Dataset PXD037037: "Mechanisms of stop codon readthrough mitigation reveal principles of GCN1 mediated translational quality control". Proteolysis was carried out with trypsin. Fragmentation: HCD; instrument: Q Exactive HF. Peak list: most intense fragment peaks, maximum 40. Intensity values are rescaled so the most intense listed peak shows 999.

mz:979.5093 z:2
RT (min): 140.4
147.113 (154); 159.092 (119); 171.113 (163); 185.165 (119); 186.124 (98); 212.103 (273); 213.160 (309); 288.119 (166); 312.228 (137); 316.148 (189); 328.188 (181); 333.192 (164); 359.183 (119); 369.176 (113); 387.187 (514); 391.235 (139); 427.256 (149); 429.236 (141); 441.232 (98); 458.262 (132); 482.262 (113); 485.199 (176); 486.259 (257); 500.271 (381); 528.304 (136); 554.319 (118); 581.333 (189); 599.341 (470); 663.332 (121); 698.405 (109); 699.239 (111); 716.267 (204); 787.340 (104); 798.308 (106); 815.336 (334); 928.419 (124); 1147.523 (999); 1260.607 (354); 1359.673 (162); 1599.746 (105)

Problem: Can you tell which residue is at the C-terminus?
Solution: K, lysine.

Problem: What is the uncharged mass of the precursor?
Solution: By the relation M = (m/z − 1.00728) × 2, M is 1957.004 Da.

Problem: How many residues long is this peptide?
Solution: 18 residues long.

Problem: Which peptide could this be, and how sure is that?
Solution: VATDVLVLPSGNEC[+57.0215]AVWK
Probability: 0.99

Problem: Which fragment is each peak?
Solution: y1 = 147.113, y2 = 333.192, y5 = 663.332, y10 = 1147.523, y11 = 1260.607, y12 = 1359.673, b2 = 171.113, b4 = 387.187, b5 = 486.259, b6 = 599.341, b7 = 698.405, b4-H2O = 369.176, b6-H2O = 581.333, a5 = 458.262, int VL-CO = 185.165, int VL = 213.160, int ATD = 288.119, int VLV = 312.228, int DVL = 328.188, int DVLV = 427.256, int TDVL = 429.236, int PSGNE = 485.199, immonium W = 159.092

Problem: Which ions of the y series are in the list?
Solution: y1, y2, y5, y10, y11 and y12.

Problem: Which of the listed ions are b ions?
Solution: b2, b4, b5, b6 and b7.